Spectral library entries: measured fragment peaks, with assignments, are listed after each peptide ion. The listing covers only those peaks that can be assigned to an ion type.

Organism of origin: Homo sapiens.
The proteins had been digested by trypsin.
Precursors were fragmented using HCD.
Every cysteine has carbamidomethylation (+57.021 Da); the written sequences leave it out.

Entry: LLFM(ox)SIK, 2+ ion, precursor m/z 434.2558
120.082 | 20 (immonium F)
129.103 | 16 (y1-H2O)
147.113 | 12 (y1)
199.182 | 85 (a2)
201.124 | 12 (internal SI)
227.177 | 20 (b2)
295.113 | 7 (internal FM(ox))
347.230 | 7 (y3)
364.134 | 6 (internal FM(ox)S-H2O)
382.144 | 6 (internal FM(ox)S)
494.268 | 10 (y4)
577.338 | 52 (y5-CH4SO)
641.336 | 100 (y5)
690.419 | 19 (y6-CH4SO)
754.418 | 44 (y6)
Chance of being right: 99%

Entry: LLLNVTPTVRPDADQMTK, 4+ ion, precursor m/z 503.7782
147.113 | 8 (y1)
186.124 | 6 (internal NV-CO)
199.180 | 24 (a2)
201.123 | 16 (internal VT)
214.118 | 4 (internal NV)
227.175 | 18 (b2)
228.134 | 12 (internal LN)
248.160 | 12 (y2)
327.202 | 11 (internal LNV)
340.259 | 4 (b3)
341.218 | 8 (internal LLN)
440.287 | 11 (internal LLNV)
453.563 | 13 (y12+++)
454.303 | 14 (b4)
507.260 | 5 (y4)
525.376 | 7 (a5)
536.343 | 8 (b5-NH3)
553.371 | 17 (b5)
631.313 | 17 (y11++)
666.356 | 5 (internal PTVRPD)
670.834 | 13 (y12-H2O++)
671.334 | 14 (y12-H2O++ isotope)
679.840 | 100 (y12++)
730.364 | 4 (y13++)
Chance of being right: 99%